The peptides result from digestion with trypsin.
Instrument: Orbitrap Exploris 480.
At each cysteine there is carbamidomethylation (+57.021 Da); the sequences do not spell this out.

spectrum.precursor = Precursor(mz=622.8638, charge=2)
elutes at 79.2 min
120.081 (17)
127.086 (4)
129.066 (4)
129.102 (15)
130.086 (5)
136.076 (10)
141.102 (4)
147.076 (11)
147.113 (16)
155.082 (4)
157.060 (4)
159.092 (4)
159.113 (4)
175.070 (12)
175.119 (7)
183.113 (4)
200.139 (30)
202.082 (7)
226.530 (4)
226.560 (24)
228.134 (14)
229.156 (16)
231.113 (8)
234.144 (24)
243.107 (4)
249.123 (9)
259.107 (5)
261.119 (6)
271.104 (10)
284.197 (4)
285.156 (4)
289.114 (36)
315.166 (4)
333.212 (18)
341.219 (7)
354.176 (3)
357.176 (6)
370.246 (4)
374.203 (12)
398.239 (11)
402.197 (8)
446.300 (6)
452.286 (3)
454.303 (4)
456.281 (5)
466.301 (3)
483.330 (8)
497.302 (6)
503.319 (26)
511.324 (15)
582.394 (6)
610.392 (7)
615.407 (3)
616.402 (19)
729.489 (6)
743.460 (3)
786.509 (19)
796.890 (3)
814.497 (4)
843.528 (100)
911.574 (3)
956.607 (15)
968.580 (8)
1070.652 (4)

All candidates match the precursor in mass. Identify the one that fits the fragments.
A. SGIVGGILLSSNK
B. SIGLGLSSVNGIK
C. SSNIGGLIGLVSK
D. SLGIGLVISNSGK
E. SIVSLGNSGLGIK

The answer is C, SSNIGGLIGLVSK. Looking at matched b and y ions, we get 1 for A, 1 for B, 14 for C, 1 for D and 1 for E.

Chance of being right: 99%
Identified fragments: y1-H2O = 129.102, y1-NH3 = 130.086, a2 = 147.076, y1 = 147.113, b2-H2O = 157.060, b2 = 175.070, int. NI-CO = 200.139, int. SN = 202.082, int. NI = 228.134, y2 = 234.144, a3 = 261.119, b3-H2O = 271.104, int. GLI = 284.197, int. NIG = 285.156, b3 = 289.114, int. SNI = 315.166, y3 = 333.212, int. IGGL = 341.219, a4 = 374.203, b4 = 402.197, y4 = 446.300, y5 = 503.319, y6 = 616.402, y7 = 729.489, y8 = 786.509, y9 = 843.528, y10 = 956.607, y11 = 1070.652